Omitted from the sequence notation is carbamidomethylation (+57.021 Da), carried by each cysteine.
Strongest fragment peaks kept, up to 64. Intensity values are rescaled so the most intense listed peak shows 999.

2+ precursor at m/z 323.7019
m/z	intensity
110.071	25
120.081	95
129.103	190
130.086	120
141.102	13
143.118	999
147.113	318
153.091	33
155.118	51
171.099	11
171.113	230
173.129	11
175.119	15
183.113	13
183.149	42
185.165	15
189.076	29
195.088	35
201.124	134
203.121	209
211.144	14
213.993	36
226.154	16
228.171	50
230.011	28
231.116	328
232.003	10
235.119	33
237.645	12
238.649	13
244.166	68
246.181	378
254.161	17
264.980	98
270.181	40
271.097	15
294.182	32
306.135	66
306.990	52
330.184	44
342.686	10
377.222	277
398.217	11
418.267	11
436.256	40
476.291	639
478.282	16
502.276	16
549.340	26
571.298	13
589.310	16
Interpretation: GLVMVK
How sure: 0.80
Other candidates: none in contention
Measured neutral mass: 645.389 Da
Interpreted peaks: 129.103 (y1-H2O); 130.086 (y1-NH3); 143.118 (a2); 147.113 (y1); 171.113 (b2); 203.121 (int VM-CO); 228.171 (y2-H2O); 231.116 (int VM); 238.649 (y4 2+); 246.181 (y2); 270.181 (b3); 330.184 (int VMV); 377.222 (y3); 476.291 (y4)

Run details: The biological source of the sample is Homo sapiens. Proteolysis: trypsin. MS/MS fragmentation: HCD.